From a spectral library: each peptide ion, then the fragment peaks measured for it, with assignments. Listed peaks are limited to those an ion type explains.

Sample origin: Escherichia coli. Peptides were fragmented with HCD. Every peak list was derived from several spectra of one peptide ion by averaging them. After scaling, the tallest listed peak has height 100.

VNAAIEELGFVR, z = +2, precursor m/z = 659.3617
102.06 12 imm(E)
120.08 100 imm(F)
158.09 9 y1-NH3
175.12 52 y1
214.12 24 b2
257.13 6 internal NAA
285.16 22 b3
356.19 7 b4
720.41 10 y6
849.45 32 y7
962.53 21 y8
1033.58 12 y9
1104.60 29 y10
Assignment confidence: 99%